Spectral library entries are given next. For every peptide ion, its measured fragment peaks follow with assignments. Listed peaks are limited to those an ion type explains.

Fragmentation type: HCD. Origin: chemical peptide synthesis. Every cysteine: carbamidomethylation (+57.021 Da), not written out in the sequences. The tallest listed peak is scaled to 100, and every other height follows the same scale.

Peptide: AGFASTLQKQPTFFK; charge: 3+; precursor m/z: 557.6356
[120.081,39%] [imm(F)]
[129.066,10%] [b2]
[129.102,2%] [y1-H2O]
[147.113,2%] [y1]
[177.103,4%] [int(GF-CO)]
[191.118,4%] [int(FA-CO)]
[205.097,2%] [int(GF)]
[219.113,5%] [int(FA)]
[276.135,16%] [b3]
[294.181,2%] [y2]
[319.176,4%] [a4]
[347.172,6%] [b4]
[441.252,1%] [y3]
[448.256,3%] [y7^2]
[452.748,2%] [b9^2]
[503.278,3%] [y8-H2O^2]
[512.285,2%] [y8^2]
[514.950,32%] [y13^3]
[516.778,3%] [b10^2]
[533.956,2%] [y14^3]
[551.633,5%] [precursor-H2O^3]
[551.964,6%] [precursor-NH3^3]
[568.827,4%] [y9^2]
[619.352,10%] [y10^2]
[639.351,19%] [y5]
[653.863,3%] [y11-H2O^2]
[654.358,5%] [y11-NH3^2]
[662.868,65%] [y11^2]
[689.380,4%] [y12-H2O^2]
[689.877,7%] [y12-NH3^2]
[698.386,100%] [y12^2]
[750.388,2%] [y6-NH3]
[762.915,2%] [y13-H2O^2]
[763.412,3%] [y13-NH3^2]
[767.410,3%] [y6]
[771.920,46%] [y13^2]
[791.428,2%] [y14-H2O^2]
[791.924,3%] [y14-NH3^2]
[800.432,51%] [y14^2]
[895.500,2%] [y7]
[904.486,2%] [b9]
Chance of being right: 0.99

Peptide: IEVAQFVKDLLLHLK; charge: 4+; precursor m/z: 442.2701
[110.072,2%] [imm(H)]
[129.103,5%] [y1-H2O]
[143.118,8%] [int(VA-CO)]
[147.113,3%] [y1]
[171.113,11%] [int(VA)]
[200.104,5%] [int(AQ)]
[201.124,11%] [int(EV-CO)]
[211.108,2%] [int(EV-H2O)]
[215.139,46%] [a2]
[229.118,3%] [int(EV)]
[243.134,49%] [b2]
[251.150,3%] [int(LH)]
[255.674,3%] [y4^2]
[260.197,6%] [y2]
[299.172,5%] [int(VAQ)]
[312.216,3%] [y5^2]
[342.203,3%] [b3]
[368.758,5%] [y6^2]
[397.256,11%] [y3]
[426.271,2%] [y7^2]
[437.767,4%] [precursor-H2O^4]
[438.016,4%] [precursor-NH3^4]
[451.948,6%] [y11^3]
[470.297,2%] [int(KDLL)]
[475.626,21%] [y12^3]
[490.322,10%] [y8^2]
[508.649,100%] [y13^3]
[510.341,25%] [y4]
[515.783,5%] [b9^2]
[539.854,9%] [y9^2]
[540.656,3%] [b14^3]
[551.663,14%] [y14^3]
[613.387,35%] [y10^2]
[623.424,15%] [y5]
[668.413,8%] [y11-H2O^2]
[668.907,17%] [y11-NH3^2]
[677.417,37%] [y11^2]
[704.429,3%] [y12-NH3^2]
[712.936,68%] [y12^2]
[736.511,3%] [y6]
[762.470,2%] [y13^2]
[851.537,4%] [y7]
[1012.545,3%] [b9-H2O]
[1030.559,3%] [b9]
Chance of being right: 0.99